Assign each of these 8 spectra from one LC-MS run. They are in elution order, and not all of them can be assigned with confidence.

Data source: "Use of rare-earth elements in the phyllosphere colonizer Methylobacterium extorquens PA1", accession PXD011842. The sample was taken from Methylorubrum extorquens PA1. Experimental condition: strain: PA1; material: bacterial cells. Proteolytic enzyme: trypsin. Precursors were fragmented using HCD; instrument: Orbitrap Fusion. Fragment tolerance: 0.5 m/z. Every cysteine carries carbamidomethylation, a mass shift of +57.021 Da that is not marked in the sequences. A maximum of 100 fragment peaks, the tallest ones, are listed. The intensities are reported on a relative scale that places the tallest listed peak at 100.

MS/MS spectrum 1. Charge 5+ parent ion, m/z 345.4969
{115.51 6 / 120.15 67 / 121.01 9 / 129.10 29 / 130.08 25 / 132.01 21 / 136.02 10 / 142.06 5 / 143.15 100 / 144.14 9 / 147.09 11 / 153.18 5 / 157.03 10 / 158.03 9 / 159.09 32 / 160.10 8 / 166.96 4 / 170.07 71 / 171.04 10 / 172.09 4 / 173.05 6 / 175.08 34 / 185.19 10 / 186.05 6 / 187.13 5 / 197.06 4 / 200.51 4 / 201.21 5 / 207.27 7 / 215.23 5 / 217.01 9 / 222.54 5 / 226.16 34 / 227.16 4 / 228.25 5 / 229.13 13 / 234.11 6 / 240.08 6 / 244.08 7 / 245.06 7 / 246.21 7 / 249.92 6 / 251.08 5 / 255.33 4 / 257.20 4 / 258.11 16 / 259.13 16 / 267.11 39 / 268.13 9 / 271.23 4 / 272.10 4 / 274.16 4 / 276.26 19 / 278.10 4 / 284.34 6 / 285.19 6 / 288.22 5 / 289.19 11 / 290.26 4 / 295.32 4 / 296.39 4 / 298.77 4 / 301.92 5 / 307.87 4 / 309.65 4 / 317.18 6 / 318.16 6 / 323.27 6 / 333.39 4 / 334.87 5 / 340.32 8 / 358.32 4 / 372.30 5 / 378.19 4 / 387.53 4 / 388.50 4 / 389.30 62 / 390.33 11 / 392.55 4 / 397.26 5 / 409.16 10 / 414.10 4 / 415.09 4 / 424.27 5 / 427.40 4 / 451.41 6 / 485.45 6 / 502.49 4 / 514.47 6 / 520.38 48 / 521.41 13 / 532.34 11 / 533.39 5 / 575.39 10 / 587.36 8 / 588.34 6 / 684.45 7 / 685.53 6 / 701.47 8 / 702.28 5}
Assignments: nothing assigned
Potential peptides: no peptide assigned
Precursor neutral mass: 1722.448 Da

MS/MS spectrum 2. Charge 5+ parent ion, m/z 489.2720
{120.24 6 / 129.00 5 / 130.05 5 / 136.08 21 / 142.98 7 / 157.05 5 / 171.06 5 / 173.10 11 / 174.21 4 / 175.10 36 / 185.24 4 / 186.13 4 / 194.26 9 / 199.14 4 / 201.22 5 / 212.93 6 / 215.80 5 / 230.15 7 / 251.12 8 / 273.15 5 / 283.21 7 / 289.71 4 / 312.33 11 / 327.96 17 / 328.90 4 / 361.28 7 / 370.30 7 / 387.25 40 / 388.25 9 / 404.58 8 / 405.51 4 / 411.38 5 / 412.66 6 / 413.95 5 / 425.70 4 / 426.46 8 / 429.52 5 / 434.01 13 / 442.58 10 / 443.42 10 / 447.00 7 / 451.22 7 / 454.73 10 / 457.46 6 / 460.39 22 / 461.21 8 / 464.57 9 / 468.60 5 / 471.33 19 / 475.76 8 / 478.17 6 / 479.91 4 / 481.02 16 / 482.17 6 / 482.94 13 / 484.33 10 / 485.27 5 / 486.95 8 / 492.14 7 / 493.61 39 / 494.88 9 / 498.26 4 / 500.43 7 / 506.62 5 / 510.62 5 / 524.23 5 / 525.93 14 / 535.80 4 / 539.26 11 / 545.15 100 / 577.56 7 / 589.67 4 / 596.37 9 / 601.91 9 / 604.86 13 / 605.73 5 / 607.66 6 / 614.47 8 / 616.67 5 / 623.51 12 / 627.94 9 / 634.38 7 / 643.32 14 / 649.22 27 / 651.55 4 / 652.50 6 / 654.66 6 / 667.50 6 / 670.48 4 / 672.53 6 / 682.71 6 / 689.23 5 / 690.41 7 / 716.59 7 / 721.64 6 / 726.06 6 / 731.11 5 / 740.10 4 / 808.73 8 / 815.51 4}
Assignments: nothing assigned
Potential peptides: not identified
Precursor neutral mass: 2441.324 Da

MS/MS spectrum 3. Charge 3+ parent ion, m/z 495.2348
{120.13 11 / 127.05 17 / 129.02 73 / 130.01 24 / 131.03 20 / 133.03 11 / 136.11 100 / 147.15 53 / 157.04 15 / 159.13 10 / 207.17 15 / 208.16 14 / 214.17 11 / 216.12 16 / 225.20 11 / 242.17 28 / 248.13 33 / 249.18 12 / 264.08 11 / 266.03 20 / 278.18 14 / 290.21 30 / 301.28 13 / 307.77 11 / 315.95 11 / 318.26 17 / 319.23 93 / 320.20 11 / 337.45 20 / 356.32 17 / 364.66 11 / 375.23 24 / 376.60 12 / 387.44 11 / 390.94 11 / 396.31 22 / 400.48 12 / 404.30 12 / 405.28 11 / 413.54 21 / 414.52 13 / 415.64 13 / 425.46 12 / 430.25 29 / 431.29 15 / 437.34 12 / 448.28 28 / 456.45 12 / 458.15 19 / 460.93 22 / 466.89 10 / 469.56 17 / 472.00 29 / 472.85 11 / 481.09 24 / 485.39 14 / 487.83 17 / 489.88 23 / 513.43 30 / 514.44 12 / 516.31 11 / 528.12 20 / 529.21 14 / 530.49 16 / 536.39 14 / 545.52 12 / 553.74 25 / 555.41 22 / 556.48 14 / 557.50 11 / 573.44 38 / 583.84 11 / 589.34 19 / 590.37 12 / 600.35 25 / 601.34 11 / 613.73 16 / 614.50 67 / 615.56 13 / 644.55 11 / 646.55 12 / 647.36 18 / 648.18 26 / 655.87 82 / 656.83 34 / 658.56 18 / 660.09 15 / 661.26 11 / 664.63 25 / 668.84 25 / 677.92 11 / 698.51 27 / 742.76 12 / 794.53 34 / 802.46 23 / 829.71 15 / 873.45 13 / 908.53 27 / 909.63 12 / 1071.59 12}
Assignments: nothing assigned
Potential peptides: no peptide assigned
Precursor neutral mass: 1482.683 Da

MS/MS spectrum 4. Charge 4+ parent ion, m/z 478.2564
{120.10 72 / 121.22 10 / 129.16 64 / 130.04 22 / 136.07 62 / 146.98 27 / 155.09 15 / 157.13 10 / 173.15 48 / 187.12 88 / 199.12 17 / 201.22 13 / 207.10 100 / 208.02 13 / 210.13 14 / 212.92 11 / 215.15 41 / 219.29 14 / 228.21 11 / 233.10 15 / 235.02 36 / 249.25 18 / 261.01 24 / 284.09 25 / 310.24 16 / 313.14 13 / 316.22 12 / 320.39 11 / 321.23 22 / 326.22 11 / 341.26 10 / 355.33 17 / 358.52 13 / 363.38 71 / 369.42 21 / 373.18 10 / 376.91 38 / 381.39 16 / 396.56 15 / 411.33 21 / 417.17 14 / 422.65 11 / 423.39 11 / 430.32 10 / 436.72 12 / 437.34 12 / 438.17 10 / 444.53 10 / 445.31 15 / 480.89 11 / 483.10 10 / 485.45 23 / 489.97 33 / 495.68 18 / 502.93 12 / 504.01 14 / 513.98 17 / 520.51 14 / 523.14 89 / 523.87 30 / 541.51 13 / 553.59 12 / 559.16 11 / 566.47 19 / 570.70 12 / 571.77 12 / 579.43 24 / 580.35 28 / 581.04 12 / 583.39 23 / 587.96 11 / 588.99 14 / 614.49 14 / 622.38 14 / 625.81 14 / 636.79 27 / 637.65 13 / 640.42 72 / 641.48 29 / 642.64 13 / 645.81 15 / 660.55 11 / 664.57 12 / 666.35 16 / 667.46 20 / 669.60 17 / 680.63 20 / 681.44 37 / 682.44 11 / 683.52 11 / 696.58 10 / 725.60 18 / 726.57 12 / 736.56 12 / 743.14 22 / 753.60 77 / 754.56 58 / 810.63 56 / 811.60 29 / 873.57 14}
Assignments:
- y2 +YK, 310.24
- y3 +A, 381.39
- y5 +GK, 566.47
- y6 +D, 681.44
- y7 +E, 810.63
- y9++ +SF, 523.14
- y10++ +I, 579.43
- b2 +SI, 201.22
- b5 +RPE, 583.39
- b6 +G, 640.42
- b7 +L, 753.60
- y1-H2O, 129.16
- a2, 173.15
- immonium F, 120.10
- immonium Y, 136.07
- b6 iso1, 641.48
- y6 iso1, 682.44
- y7 iso1, 811.60
Potential peptides:
- SIRPEGLISFEDGKAYK - fairly high, 95%
Mods: none | From protein: MucR family transcriptional regulator (KEC54_00640, A0AAX3WF34) | Species: Methylorubrum extorquens | Precursor neutral mass: 1908.996 Da

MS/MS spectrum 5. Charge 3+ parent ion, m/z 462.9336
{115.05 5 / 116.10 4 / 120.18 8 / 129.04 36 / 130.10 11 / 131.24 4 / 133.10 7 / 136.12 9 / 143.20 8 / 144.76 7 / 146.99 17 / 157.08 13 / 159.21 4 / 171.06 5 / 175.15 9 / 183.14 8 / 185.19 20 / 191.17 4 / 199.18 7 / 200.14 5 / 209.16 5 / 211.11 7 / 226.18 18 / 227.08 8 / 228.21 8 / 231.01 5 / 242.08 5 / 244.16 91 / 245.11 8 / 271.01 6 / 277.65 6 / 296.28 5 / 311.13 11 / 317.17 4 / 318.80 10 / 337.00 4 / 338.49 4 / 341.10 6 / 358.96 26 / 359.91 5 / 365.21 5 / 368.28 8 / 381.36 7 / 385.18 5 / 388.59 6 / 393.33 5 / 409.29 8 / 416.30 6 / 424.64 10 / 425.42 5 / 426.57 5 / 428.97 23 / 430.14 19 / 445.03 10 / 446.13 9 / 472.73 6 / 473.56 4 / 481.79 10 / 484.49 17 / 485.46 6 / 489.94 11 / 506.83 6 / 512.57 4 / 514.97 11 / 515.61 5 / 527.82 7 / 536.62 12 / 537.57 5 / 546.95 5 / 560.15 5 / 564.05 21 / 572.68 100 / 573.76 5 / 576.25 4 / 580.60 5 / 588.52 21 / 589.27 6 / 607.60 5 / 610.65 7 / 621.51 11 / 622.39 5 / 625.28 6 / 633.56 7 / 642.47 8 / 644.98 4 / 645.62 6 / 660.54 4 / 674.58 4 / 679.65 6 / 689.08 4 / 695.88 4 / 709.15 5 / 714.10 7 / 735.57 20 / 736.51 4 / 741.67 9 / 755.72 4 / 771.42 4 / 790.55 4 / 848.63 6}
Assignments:
- y1 +K, 146.99
- y2 +P, 244.16
- y3 +D, 358.96
- y8++, 489.94
- b4, 409.29
- b10++, 572.68
- y1-H2O, 129.04
- y4 or b9++, 514.97
- y3 iso1, 359.91
Potential peptides:
- (pyro)-QALLNHVLRDPK - medium, 75%
Precursor neutral mass: 1385.779 Da

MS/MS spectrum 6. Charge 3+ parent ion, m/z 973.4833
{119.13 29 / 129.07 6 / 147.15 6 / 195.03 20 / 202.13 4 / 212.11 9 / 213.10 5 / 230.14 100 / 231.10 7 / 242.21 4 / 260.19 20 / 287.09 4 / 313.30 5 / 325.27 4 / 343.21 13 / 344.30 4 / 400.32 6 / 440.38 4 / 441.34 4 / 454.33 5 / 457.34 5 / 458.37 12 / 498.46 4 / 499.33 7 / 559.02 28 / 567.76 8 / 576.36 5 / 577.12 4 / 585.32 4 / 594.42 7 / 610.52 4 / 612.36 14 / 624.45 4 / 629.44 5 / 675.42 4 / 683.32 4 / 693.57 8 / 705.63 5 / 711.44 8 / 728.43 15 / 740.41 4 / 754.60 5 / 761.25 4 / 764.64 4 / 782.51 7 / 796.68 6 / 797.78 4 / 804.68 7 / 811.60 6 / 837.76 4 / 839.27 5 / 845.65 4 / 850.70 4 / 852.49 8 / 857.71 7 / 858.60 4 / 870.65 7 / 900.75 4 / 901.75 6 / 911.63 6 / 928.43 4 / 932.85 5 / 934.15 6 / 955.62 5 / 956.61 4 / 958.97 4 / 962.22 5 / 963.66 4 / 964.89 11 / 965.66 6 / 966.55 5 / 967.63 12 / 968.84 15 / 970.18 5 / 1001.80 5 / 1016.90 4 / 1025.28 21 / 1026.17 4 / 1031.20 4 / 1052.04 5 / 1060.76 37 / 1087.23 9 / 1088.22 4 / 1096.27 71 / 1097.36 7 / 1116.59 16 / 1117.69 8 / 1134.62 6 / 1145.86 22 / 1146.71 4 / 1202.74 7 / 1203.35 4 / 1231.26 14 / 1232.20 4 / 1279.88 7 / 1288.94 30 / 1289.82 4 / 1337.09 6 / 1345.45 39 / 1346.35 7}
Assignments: nothing assigned
Potential peptides: none found
Precursor neutral mass: 2917.428 Da

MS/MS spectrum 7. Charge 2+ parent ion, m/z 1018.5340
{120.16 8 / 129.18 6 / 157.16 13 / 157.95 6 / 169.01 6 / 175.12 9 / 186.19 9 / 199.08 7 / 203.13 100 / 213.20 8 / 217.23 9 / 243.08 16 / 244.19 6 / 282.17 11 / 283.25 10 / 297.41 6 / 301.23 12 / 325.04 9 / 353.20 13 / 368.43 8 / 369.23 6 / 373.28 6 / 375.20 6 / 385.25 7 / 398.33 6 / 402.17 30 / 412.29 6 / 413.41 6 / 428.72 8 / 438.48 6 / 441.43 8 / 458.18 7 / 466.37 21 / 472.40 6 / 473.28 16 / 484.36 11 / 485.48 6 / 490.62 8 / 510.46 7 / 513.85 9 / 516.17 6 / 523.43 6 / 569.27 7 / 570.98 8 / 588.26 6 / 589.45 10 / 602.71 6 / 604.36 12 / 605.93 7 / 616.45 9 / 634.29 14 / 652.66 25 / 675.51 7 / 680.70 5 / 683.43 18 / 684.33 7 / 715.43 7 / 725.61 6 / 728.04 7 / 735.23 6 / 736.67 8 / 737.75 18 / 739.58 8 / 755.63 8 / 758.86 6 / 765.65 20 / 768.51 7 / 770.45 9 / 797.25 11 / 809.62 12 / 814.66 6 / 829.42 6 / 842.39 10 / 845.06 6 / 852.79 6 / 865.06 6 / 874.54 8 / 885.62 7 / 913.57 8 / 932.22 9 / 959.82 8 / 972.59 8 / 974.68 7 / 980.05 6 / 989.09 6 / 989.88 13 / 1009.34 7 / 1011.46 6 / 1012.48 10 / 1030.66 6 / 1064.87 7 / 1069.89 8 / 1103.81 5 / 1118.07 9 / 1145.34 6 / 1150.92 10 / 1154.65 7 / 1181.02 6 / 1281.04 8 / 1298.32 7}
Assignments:
- y2 +PS, 203.13
- y4 +GD, 375.20
- y6 +TQ, 604.36
- y7 +A, 675.51
- y9 +PL, 885.62
- y10 +S, 972.59
- b4, 353.20
- b5 +L, 466.37
- b7 +AD, 652.66
- b8 +L, 765.65
- y8-H2O, 770.45
- b7-H2O, 634.29
- a5, 438.48
Potential peptides:
- APAILADLPTTSPLATQGDPS - fairly high, 95%
Mods: none | Precursor neutral mass: 2035.053 Da

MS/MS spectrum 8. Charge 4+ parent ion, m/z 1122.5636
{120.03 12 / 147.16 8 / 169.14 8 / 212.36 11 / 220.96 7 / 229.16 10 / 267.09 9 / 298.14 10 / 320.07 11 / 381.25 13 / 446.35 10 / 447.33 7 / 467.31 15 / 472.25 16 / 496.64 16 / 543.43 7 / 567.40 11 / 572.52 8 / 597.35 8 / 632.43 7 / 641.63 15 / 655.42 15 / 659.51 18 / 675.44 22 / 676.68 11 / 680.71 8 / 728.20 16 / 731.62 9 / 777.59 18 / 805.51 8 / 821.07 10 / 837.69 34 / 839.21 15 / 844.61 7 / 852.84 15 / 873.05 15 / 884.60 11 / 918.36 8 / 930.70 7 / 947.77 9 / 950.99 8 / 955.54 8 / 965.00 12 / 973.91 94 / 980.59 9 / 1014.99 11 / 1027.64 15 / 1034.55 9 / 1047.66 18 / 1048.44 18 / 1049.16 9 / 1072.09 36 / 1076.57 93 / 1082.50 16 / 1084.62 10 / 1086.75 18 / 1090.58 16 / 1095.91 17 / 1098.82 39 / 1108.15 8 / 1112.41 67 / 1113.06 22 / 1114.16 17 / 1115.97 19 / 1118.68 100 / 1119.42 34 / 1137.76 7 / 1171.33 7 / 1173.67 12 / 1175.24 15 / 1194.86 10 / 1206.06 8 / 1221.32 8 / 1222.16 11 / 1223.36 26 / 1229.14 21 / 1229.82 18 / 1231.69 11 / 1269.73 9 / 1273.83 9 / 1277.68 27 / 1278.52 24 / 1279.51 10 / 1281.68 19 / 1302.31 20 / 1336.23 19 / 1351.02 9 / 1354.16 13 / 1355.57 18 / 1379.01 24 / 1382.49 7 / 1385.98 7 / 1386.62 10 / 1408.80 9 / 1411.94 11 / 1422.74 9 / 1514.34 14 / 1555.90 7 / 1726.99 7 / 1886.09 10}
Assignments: nothing assigned
Potential peptides: none found
Precursor neutral mass: 4486.225 Da